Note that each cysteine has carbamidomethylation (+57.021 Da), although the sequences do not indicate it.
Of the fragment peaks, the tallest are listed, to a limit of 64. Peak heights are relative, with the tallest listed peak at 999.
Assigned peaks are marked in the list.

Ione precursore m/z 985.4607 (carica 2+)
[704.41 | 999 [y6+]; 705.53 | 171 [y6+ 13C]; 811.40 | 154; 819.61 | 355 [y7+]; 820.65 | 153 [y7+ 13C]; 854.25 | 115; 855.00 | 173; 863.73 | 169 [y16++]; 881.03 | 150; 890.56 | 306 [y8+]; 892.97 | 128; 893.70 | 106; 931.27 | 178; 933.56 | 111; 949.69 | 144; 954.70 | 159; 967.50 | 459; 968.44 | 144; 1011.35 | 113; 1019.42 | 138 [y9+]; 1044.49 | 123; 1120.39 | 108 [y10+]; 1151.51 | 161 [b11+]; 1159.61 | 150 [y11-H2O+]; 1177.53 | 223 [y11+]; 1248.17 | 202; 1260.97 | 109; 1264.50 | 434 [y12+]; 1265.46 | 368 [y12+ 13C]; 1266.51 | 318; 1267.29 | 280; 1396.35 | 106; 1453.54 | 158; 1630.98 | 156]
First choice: MISWGMSGTEADPATLFR (prob. 90%)
Modified residues: none; Formula: C86H132N22O27S2; Precursor error: -0.3 ppm; Explained intensity: 51%; Backbone bonds with an ion: 8 of 17; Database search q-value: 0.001; Residues the ladder does not order: M1-I2, S3-M6, P13-R18

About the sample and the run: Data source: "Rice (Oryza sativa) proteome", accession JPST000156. Sample origin: Oryza sativa. The sample: material: undifferentiated cultured cells; extract: tryptic digest. Enzymatic digestion was performed using trypsin. Spectra from LTQ Orbitrap. Fragment m/z values are accurate only to about 0.5.